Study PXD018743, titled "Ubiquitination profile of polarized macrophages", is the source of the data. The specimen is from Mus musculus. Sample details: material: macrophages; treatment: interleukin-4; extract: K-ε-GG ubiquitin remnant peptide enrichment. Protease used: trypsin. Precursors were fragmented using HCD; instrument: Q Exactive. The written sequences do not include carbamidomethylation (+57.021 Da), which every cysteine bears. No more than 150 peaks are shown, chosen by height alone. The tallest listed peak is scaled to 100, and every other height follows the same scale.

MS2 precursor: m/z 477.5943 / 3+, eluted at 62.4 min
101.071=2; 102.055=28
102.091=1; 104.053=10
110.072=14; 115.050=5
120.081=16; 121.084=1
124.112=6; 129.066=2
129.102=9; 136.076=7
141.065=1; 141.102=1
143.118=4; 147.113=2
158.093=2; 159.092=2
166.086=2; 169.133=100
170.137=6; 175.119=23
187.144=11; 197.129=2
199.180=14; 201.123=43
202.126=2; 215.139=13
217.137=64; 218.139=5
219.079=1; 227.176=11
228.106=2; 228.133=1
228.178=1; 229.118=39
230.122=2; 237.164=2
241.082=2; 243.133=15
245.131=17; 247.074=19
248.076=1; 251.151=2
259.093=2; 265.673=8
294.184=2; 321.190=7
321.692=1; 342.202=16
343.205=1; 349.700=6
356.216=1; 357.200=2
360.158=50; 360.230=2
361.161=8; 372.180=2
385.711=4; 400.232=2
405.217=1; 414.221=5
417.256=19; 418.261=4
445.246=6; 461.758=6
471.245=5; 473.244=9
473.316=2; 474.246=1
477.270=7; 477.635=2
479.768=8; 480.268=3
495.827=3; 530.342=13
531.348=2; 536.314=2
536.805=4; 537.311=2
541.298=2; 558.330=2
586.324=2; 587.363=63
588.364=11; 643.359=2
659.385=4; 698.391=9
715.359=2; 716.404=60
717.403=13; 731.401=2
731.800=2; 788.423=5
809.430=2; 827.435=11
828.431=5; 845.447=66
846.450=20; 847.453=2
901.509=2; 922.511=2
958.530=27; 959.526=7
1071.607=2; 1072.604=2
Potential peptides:
#1 LMDLLEEGLK(+114.04)R | 0.99
Mods: a diglycine remnant of ubiquitin on K10
Calculated monoisotopic mass: 1429.7599 Da
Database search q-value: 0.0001
Species: Mus musculus
Neutral mass: 1429.761 Da
Order not shown by the fragments: L1-M2
Peaks accounted for: 102.055 (imm. E) | 104.053 (imm. M) | 158.093 (y1-NH3) | 175.119 (y1) | 199.180 (int. LL-CO) | 201.123 (int. DL-CO) | 202.126 (int. DL-CO M+1) | 215.139 (int. LE-CO) | 217.137 (a2) | 218.139 (a2 M+1) | 219.079 (int. MD-CO) | 227.176 (int. LL) | 228.178 (int. LL M+1) | 229.118 (int. DL) | 230.122 (int. DL M+1) | 241.082 (int. EE-H2O) | 243.133 (int. LE) | 245.131 (b2) | 247.074 (int. MD) | 248.076 (int. MD M+1) | 259.093 (int. EE) | 265.673 (y3^2) | 294.184 (y4^2) | 342.202 (int. DLL) | 343.205 (int. DLL M+1) | 349.700 (y5-H2O^2) | 356.216 (int. LLE) | 360.158 (b3) | 361.161 (b3 M+1) | 400.232 (y2-NH3) | 414.221 (y6-H2O^2) | 417.256 (y2) | 418.261 (y2 M+1) | 445.246 (a4) | 471.245 (int. DLLE) | 473.244 (b4) | 474.246 (b4 M+1) | 479.768 (y7^2) | 480.268 (y7^2 M+1) | 530.342 (y3) | 531.348 (y3 M+1) | 536.314 (y8^2) | 558.330 (a5) | 586.324 (b5) | 587.363 (y4) | 588.364 (y4 M+1) | 698.391 (y5-H2O) | 716.404 (y5) | 717.403 (y5 M+1) | 827.435 (y6-H2O) | 828.431 (y6-H2O M+1) | 845.447 (y6) | 846.450 (y6 M+1) | 847.453 (y6 M+2) | 958.530 (y7) | 959.526 (y7 M+1) | 1071.607 (y8) | 1072.604 (y8 M+1)